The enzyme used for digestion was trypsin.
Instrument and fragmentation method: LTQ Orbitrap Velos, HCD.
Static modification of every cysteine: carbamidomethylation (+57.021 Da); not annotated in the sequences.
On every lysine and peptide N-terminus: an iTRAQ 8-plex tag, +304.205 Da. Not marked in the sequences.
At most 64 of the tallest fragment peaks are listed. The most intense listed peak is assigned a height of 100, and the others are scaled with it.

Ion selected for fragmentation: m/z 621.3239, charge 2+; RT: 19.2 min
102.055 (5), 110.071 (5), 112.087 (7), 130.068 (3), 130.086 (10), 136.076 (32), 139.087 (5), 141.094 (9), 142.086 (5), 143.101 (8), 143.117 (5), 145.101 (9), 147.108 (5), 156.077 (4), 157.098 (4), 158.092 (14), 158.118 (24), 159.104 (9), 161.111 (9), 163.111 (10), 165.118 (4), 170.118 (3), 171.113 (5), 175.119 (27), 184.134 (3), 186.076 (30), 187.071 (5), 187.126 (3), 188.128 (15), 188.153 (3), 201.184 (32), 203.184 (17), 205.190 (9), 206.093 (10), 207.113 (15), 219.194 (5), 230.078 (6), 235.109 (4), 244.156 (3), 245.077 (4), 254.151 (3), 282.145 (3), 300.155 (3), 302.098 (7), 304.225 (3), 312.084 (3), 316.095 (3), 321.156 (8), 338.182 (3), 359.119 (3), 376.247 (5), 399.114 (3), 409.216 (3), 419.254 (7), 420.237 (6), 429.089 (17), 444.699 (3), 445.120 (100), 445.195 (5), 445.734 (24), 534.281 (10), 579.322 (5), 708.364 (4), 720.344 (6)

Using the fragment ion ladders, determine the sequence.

The neutral mass is 1240.633 Da for the 2+ precursor at m/z 621.3239.

With water plus a proton (19.018) as the starting point, the y ladder from the C-terminus reads:
y1 175.119: +156.101 = R
y2 338.182: +163.063 = Y
y3 409.216: +71.034 = A
y5 579.322: +170.106 = possibly A + V, or G + L/I
y6 708.364: +129.042 = E
The whole peptide (MH+) lies 533.28 above the last y ion, matching possibly D + N, after taking off the terminal +304.21

The b-ion series, read from the N-terminus, with a start of 1.007 (one proton):
b1 419.254: +418.247 = N with the terminal +304.21
b2 534.281: +115.027 = D
b(n) 720.344: +186.063 = possibly W, or A + D, or E + G

Across the two ladders, b 720.344 to the complement of y 579.322: 57.02 = G
Across the two ladders, b 720.344 to the complement of y 409.216: 113.09 = L/I

The spectrum is assigned to NDEGIAYR, calculated mass 1240.635 Da. These steps cannot tell L from I.

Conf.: firm, 99%
Annotated peaks:
102.055,immonium E
112.087,immonium R-NH3
136.076,immonium Y
158.092,y1-NH3+
175.119,y1+
321.156,y2-NH3+
338.182,y2+
409.216,y3+
419.254,b1+
534.281,b2+
579.322,y5+
708.364,y6+
720.344,b4+